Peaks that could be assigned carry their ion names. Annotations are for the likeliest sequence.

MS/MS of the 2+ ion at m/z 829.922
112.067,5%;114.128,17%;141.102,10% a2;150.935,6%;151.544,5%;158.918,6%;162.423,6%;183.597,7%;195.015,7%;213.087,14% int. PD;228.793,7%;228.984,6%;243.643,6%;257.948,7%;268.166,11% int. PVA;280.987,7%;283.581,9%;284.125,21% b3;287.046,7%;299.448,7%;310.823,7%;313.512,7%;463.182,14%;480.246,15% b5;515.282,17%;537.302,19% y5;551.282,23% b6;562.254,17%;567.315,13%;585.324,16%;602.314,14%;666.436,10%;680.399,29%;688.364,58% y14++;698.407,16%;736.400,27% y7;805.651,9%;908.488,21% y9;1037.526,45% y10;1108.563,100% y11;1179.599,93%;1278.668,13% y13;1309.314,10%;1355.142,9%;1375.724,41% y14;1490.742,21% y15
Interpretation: APDPVAAETAAQGPTPR[Label:13C(6)15N(4)] (prob. 0.99)
Modifications: a heavy SILAC label on R17
Monoisotopic mass: 1657.8299 Da
Backbone bonds with an ion: 9 of 16
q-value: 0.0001
Protein's organism: Homo sapiens
Observed mass: 1657.829 Da

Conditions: Organism(s): Homo sapiens. Sample details: strain: Jurkat T cells with heavy-labelled Raji B cells; material: PD-1-OST affinity-purified complexes from cell lysate; extract: Strep-Tactin affinity purification. Protein digestion was performed with trypsin. Which instrument? Orbitrap Fusion Lumos. The peak lists were processed by MaxQuant, which moves fragments of known charge to their 1+ m/z.